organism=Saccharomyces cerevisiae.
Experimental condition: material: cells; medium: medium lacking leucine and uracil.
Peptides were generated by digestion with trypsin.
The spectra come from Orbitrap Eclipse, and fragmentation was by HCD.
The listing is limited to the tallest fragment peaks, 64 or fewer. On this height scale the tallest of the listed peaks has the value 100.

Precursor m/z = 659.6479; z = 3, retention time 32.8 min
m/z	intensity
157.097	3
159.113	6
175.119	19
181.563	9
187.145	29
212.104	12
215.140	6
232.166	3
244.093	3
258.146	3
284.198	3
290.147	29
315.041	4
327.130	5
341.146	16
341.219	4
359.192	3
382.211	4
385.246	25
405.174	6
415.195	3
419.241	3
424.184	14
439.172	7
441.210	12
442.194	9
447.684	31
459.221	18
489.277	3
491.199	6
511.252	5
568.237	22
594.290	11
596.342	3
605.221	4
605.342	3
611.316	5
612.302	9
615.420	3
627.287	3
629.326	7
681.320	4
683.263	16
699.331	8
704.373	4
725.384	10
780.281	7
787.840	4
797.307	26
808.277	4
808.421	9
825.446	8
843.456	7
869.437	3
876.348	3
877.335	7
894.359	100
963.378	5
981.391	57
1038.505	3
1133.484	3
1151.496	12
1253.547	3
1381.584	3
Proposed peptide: TIK[Acetyl]PNETK[Acetyl]SPNDYDDR
Est. probability: 90%
Runners-up: -
Formula: C83H129N23O33
Theoretical neutral mass: 1975.9123 Da
Error: +4.8 ppm
Bond coverage: 13 of 15
Protein: Myosin-5 (MYO5, Q04439)
Residues whose order the peaks leave open: T1-I2, P4-N5
Fragment ions:
m/z 175.119: y1
m/z 187.145: a2
m/z 212.104: int. PN
m/z 215.140: b2
m/z 244.093: int. NE
m/z 258.146: int. K[Acetyl]S
m/z 284.198: int. IK[Acetyl]
m/z 290.147: y2
m/z 327.130: int. PND
m/z 341.146: int. PNE
m/z 359.192: int. TK[Acetyl]S
m/z 382.211: int. K[Acetyl]PN
m/z 385.246: b3
m/z 405.174: y3
m/z 439.172: y7-17^2
m/z 442.194: int. PNET
m/z 447.684: y7^2
m/z 491.199: y8^2
m/z 511.252: int. K[Acetyl]PNE
m/z 568.237: y4
m/z 596.342: b5
m/z 605.221: int. PNDYD
m/z 612.302: int. PNETK[Acetyl]
m/z 683.263: y5
m/z 699.331: int. PNETK[Acetyl]S
m/z 725.384: b6
m/z 780.281: y6-17
m/z 787.840: y13-18^2
m/z 797.307: y6
m/z 808.421: b7-18
m/z 876.348: y7-18
m/z 877.335: y7-17
m/z 894.359: y7
m/z 963.378: y8-18
m/z 981.391: y8
m/z 1133.484: y9-18
m/z 1151.496: y9
m/z 1381.584: y11